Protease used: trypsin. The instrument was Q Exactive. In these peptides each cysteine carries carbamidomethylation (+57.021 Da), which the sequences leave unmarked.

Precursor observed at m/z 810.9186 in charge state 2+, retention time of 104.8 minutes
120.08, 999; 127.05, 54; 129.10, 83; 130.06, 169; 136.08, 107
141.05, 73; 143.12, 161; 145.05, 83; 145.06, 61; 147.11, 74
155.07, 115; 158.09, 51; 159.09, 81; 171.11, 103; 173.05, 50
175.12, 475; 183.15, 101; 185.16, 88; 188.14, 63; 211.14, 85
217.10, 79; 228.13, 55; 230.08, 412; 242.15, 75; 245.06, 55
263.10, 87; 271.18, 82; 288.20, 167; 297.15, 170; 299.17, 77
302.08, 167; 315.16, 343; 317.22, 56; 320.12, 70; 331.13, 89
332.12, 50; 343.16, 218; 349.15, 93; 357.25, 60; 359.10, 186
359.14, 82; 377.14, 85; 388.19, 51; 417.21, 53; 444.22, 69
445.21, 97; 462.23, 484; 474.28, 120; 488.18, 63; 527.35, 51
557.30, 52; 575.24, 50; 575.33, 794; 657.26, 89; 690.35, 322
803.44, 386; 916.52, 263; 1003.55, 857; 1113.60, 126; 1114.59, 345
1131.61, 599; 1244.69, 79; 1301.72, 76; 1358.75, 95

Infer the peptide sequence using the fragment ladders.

For precursor m/z 810.9186 and charge 2+: neutral mass 1619.823 Da.

From a start of water plus a proton (19.018), the y ions read from the C-terminal end:
y1 175.12: +156.10 = R
y2 288.20: +113.08 = L/I
y3 474.28: +186.08 = W
y4 575.33: +101.05 = T
y5 690.35: +115.02 = D
y6 803.44: +113.09 = L/I
y7 916.52: +113.08 = L/I
y8 1003.55: +87.03 = S
y9 1131.61: +128.06 = Q
y10 1244.69: +113.08 = L/I
y11 1301.72: +57.03 = G
y12 1358.75: +57.03 = G
Remaining mass between the last y ion and MH+: 262.08 = tentatively D + F, or D + M(+15.99), or M + M, order unknown

b series | from N-terminus | start H+ (1.007):
b2 263.10: +262.09 = tentatively D + F, or M + M, order unknown
b3 320.12: +57.02 = G
b4 377.14: +57.02 = G

Combined: [262.09 Da]GGLQSLLDTWLR. These steps give only the mass of each gap. I and L are not distinguished.

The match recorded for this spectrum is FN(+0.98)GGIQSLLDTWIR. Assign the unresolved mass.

262.09: FN(+0.98), 262.095 by calculation
The whole peptide comes to 1619.831 Da, against 1619.823 measured.

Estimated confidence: very strong
Fragment annotation: 120.08 is immonium F, 143.12 is int. GI-CO, 145.06 is int. N(+0.98)G-CO, 158.09 is y1-NH3, 159.09 is immonium W, 171.11 is int. GI, 173.05 is int. N(+0.98)G, 175.12 is y1, 228.13 is int. GGI, 230.08 is int. N(+0.98)GG, 242.15 is int. IQ, 263.10 is b2, 271.18 is y2-NH3, 288.20 is y2, 299.17 is int. GIQ, 320.12 is b3, 343.16 is int. N(+0.98)GGI, 349.15 is a4, 359.14 is b4-H2O, 377.14 is b4, 474.28 is y3, 557.30 is y9-H2O²⁺, 575.33 is y4, 690.35 is y5, 803.44 is y6, 916.52 is y7, 1003.55 is y8, 1113.60 is y9-H2O, 1114.59 is y9-NH3, 1131.61 is y9, 1244.69 is y10, 1301.72 is y11, 1358.75 is y12